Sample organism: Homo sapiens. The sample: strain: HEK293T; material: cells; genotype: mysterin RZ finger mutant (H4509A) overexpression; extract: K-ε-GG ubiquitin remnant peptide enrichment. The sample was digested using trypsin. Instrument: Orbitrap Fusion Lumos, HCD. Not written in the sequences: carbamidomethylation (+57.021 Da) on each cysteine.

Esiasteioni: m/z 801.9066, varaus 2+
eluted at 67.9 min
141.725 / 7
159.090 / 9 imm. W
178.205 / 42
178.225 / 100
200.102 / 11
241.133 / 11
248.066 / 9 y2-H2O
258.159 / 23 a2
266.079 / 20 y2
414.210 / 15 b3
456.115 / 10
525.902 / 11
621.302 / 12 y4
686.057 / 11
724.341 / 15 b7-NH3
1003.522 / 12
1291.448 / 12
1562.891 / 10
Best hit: WVQAQGALQK[+114.0429]LCS
Certainty: strong, 90%
Modifications: a diglycine remnant of ubiquitin on K10 | Mass error: +0.1 ppm | Matched intensity: 30% | Bond coverage: 3 of 12 | Source protein: HAUS augmin-like complex subunit 5 (HAUS5, O94927) | Neutral mass: 1601.799 Da | Order not shown by the fragments: W1-Q3, A4-Q9, K10-L11, C12-S13